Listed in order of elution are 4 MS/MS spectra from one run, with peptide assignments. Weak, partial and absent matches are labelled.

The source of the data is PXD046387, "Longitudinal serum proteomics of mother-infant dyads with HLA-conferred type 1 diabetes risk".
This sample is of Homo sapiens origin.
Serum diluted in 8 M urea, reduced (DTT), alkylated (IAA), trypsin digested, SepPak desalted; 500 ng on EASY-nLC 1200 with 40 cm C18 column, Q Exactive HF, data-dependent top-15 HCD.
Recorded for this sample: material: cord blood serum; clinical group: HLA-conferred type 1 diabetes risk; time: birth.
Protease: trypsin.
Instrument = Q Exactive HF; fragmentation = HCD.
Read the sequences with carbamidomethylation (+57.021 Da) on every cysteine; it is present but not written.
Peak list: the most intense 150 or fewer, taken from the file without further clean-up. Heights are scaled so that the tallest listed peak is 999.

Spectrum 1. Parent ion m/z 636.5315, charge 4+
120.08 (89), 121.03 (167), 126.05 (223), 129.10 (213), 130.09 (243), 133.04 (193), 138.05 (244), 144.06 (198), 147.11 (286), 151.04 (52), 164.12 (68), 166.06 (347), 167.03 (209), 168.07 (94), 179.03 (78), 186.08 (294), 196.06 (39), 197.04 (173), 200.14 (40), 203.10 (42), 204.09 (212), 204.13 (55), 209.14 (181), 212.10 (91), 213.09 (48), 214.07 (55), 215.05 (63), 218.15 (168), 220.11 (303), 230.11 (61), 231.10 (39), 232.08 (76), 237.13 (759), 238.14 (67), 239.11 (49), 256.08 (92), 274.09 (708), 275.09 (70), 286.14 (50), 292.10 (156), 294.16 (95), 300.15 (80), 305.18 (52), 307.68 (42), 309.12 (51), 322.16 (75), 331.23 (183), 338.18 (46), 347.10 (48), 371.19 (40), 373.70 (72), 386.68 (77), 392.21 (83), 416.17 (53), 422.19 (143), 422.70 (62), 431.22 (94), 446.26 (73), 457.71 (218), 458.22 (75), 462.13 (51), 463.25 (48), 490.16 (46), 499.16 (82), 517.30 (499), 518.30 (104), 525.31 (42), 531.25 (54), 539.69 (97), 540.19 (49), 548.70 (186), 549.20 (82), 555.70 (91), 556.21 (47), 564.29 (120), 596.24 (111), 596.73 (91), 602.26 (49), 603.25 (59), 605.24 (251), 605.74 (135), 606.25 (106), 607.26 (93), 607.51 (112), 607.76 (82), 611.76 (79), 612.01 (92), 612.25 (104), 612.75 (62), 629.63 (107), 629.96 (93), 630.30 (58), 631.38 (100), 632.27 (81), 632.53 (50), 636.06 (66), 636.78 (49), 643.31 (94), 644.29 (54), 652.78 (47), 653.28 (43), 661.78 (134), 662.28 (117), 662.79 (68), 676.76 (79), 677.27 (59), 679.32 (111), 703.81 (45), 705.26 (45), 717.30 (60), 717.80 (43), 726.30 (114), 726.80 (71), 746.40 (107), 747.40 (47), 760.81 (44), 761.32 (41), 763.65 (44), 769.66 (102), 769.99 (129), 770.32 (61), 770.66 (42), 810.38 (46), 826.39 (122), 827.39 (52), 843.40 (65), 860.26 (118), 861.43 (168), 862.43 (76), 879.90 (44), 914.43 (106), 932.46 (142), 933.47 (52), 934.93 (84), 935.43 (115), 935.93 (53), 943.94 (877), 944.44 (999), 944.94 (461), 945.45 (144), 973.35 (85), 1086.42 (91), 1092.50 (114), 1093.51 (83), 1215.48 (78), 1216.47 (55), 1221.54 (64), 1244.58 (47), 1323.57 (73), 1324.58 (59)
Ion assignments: Y0++ iso1 at 944.44, Y0++ at 943.94, oxonium NeuAc-H2O at 274.09, Y0++ iso2 at 944.94, oxonium HexNAc-H2O at 186.08, y1 at 147.11, oxonium HexNAc fragment at 138.05, y1-NH3 at 130.09, b8++ at 457.71, y1-H2O at 129.10, oxonium HexNAc at 204.09, oxonium HexNAc fragment at 144.06, oxonium NeuAc at 292.10, Y0++ iso3 at 945.45, b7++ at 422.19, y8 at 826.39, y6 at 564.29, y7 at 679.32, Y0+++ at 629.63, b8 at 914.43, b2 at 294.16, b5 at 643.31, oxonium HexNAc-2H2O at 168.07, b3 at 431.22, Y0+++ iso1 at 629.96, immonium F at 120.08, y4 at 392.21, b6++ at 386.68, b8++ iso1 at 458.22, b5++ at 322.16, b11 at 1323.57, oxonium NeuAc-H2O iso1 at 275.09, b7 at 843.40, b7++ iso1 at 422.70, b11 iso1 at 1324.58, Y0+++ iso2 at 630.30, y2 at 204.13, b9++ at 531.25, y3 at 305.18, y8 iso1 at 827.39, y5 at 463.25, y12 at 1244.58
Sequences that fit:
1. HRHPDEAAFFDTASTGK and O-linked sugar of composition HexNAc1Hex1NeuAc1 (+656.228 Da), position not fixed by the fragments (fairly high)

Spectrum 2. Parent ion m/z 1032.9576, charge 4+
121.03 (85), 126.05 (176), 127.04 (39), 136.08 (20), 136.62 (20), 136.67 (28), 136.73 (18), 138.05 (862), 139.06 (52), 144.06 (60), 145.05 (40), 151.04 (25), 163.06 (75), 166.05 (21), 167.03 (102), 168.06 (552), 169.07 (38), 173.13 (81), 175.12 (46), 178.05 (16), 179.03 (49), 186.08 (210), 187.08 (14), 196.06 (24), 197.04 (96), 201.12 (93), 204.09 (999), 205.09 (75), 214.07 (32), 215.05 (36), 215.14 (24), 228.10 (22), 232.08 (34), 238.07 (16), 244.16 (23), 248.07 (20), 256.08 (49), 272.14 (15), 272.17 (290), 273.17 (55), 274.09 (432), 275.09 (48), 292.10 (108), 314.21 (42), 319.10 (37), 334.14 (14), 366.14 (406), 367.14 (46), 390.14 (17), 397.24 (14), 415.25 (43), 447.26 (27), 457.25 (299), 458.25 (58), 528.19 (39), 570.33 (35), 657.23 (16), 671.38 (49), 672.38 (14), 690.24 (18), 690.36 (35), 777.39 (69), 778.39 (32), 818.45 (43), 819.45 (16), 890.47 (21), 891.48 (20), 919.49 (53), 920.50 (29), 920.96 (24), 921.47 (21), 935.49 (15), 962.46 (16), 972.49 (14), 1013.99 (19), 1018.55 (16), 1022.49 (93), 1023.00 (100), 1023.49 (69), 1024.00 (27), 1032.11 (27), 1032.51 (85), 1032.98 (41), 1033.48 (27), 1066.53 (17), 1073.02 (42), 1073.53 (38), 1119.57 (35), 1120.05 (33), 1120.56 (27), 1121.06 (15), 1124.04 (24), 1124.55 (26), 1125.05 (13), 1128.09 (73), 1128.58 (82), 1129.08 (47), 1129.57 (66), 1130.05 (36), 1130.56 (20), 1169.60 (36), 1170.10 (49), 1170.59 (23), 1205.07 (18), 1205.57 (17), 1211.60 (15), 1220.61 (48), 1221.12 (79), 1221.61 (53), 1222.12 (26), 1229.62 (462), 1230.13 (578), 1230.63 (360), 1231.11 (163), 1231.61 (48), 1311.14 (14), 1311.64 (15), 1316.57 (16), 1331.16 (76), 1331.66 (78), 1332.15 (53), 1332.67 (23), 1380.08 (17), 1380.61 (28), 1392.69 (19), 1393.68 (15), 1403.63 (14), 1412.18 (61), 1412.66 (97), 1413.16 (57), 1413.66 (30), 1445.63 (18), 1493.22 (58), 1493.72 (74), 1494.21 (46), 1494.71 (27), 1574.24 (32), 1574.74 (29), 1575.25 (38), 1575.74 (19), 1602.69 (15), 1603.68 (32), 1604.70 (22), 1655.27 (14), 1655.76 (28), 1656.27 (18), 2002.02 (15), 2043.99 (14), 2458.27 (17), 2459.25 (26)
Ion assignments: oxonium HexNAc at 204.09, oxonium HexNAc fragment at 138.05, Y1++ iso1 at 1230.13, oxonium HexNAc-2H2O at 168.06, Y1++ at 1229.62, oxonium NeuAc-H2O at 274.09, oxonium HexHexNAc at 366.14, Y1++ iso2 at 1230.63, y4 at 457.25, oxonium HexNAc-H2O at 186.08, oxonium NeuAc at 292.10, b2 at 201.12, a2 at 173.13, Y2++ iso1 at 1331.66, Y2++ at 1331.16, oxonium HexNAc iso1 at 205.09, Y4++ iso1 at 1493.72, y14-H2O++ at 777.39, Y3++ at 1412.18, oxonium HexNAc fragment at 144.06, Y4++ at 1493.22, y4 iso1 at 458.25, Y2++ iso2 at 1332.15, y8 at 919.49, oxonium HexNAc fragment iso1 at 139.06, y6 at 671.38, oxonium NeuAc-H2O iso1 at 275.09, oxonium HexHexNAc iso1 at 367.14, Y4++ iso2 at 1494.21, y1 at 175.12, b4 at 415.25, y7 at 818.45, b3 at 314.21, oxonium Hex2HexNAc at 528.19, oxonium HexNAc-2H2O iso1 at 169.07, Y5++ iso2 at 1575.25, y5 at 570.33, Y5++ at 1574.24, y8 iso1 at 920.50, Y5++ iso1 at 1574.74, Y4++ iso3 at 1494.71, int(LT) at 215.14, y17++ at 920.96, y17++ iso1 at 921.47, Y5++ iso3 at 1575.74, b10 at 1066.53, oxonium HexHexNAcNeuAc at 657.23, y7 iso1 at 819.45, b9 at 935.49, y2-NH3 at 272.14, b4-H2O at 397.24, y6 iso1 at 672.38, oxonium HexNAc-H2O iso1 at 187.08
Sequences that fit:
1. TVLTPATNHMGN[Glycan:HexNAc3Hex6NeuAc1]VTFTIPANR isolated at M+1 (fairly high)
Modifications: an N-glycan of composition HexNAc3Hex6NeuAc1 on N12
Molecular formula: C169H275N33O83S
Intensity explained: 64%
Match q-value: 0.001
Protein: Complement C3 (C3, P01024)

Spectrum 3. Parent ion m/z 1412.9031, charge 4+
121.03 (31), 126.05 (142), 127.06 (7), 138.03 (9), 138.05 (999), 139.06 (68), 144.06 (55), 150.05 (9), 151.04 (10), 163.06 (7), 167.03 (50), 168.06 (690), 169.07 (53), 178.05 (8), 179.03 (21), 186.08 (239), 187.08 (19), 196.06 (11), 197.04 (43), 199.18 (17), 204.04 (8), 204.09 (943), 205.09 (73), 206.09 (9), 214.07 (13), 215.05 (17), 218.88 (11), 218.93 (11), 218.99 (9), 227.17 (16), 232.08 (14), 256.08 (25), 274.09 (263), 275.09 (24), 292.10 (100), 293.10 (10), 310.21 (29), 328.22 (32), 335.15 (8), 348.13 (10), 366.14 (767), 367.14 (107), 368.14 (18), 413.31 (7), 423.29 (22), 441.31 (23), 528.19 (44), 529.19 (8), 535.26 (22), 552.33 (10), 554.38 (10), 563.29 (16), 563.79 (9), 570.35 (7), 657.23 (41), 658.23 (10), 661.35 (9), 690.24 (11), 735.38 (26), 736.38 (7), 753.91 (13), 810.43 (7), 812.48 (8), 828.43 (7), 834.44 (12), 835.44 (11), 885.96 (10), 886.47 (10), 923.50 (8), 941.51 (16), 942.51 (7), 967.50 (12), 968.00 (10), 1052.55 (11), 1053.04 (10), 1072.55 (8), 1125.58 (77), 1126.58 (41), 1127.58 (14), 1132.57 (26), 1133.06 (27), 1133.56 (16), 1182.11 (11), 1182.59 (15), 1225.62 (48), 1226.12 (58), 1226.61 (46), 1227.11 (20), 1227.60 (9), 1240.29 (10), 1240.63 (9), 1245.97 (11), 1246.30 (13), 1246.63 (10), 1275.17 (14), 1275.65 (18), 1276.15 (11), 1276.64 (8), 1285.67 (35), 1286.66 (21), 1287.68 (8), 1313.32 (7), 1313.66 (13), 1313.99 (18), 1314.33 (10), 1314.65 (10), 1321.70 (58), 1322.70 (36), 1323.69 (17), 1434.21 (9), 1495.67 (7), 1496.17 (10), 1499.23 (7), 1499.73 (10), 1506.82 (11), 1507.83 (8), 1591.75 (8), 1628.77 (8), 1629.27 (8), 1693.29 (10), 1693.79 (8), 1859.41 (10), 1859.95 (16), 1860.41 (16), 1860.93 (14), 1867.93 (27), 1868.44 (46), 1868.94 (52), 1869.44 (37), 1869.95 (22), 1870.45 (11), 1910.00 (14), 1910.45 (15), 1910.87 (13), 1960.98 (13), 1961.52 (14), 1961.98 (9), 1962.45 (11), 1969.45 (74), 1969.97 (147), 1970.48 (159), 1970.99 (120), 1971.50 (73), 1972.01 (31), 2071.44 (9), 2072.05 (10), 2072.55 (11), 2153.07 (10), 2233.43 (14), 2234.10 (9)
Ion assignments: none
Sequences that fit: no reliable match

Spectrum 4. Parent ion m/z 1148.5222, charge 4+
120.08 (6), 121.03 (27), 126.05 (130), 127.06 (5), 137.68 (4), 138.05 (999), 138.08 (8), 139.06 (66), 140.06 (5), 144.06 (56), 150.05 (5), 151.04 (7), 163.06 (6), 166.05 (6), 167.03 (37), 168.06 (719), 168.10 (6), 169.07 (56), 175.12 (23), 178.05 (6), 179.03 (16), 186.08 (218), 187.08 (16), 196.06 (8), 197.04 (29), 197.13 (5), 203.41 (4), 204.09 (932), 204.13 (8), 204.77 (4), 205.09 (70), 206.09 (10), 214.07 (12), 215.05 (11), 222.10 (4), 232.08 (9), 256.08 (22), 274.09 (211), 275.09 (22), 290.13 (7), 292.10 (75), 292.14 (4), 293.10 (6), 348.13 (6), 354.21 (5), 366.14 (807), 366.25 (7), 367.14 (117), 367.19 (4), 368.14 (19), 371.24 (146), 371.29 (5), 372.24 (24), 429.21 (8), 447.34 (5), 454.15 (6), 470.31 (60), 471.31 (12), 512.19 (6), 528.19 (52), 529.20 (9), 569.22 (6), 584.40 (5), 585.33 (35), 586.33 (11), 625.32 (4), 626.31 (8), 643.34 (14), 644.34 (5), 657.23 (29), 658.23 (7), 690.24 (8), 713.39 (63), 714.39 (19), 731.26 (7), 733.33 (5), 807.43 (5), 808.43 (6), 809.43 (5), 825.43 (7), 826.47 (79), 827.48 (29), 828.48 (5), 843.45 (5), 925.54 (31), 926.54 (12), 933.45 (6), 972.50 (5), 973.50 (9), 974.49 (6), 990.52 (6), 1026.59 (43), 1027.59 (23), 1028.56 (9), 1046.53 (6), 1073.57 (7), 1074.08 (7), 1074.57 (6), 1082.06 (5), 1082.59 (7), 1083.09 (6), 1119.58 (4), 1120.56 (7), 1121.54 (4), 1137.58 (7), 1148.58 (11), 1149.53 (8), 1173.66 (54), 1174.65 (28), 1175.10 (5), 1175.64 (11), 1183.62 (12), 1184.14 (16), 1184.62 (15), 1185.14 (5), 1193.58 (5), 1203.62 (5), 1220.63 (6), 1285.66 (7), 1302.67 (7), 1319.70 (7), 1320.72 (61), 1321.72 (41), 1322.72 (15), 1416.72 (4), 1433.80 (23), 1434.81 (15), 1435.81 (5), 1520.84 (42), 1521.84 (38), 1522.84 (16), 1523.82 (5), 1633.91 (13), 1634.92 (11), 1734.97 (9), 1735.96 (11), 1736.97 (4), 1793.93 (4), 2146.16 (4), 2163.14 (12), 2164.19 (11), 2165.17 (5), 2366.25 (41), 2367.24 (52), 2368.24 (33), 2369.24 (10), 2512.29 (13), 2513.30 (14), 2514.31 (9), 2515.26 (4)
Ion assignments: oxonium HexNAc fragment at 138.05, oxonium HexNAc at 204.09, oxonium HexHexNAc at 366.14, oxonium HexNAc-2H2O at 168.06, oxonium HexNAc-H2O at 186.08, y3 at 371.24, oxonium HexHexNAc iso1 at 367.14, y7 at 826.47, oxonium HexNAc iso1 at 205.09, oxonium HexNAc fragment iso1 at 139.06, y6 at 713.39, y11 at 1320.72, y4 at 470.31, oxonium HexNAc-2H2O iso1 at 169.07, oxonium HexNAc fragment at 144.06, y10 at 1173.66, Y1 iso1 at 2367.24, oxonium Hex2HexNAc at 528.19, y9 at 1026.59, y13 at 1520.84, y11 iso1 at 1321.72, Y1 at 2366.25, y13 iso1 at 1521.84, y5 at 585.33, Y1 iso2 at 2368.24, y8 at 925.54, y7 iso1 at 827.48, y10 iso1 at 1174.65, y3 iso1 at 372.24, y1 at 175.12, y12 at 1433.80, y9 iso1 at 1027.59, y6 iso1 at 714.39, oxonium HexHexNAc iso2 at 368.14, y13 iso2 at 1522.84, oxonium HexNAc-H2O iso1 at 187.08, y11 iso2 at 1322.72, y12 iso1 at 1434.81, b6 at 643.34, Y1+Fuc iso1 at 2513.30, Y1+Fuc at 2512.29, y14 at 1633.91, Y1++ at 1183.62, y4 iso1 at 471.31, y8 iso1 at 926.54, y14 iso1 at 1634.92, y10 iso2 at 1175.64, Y1 iso3 at 2369.24, oxonium HexNAc iso2 at 206.09, oxonium Hex2HexNAc iso1 at 529.20, Y1+Fuc iso2 at 2514.31, oxonium HexNAc fragment iso2 at 140.06, y7 iso2 at 828.48, y12 iso2 at 1435.81, b6 iso1 at 644.34, int(VP) at 197.13
Sequences that fit:
1. VSNQTLSLFFTVLQDVPVR, glycosylated (about 2426 Da of glycan, composition uncertain), taking the precursor as the M+2 isotope peak (fairly high)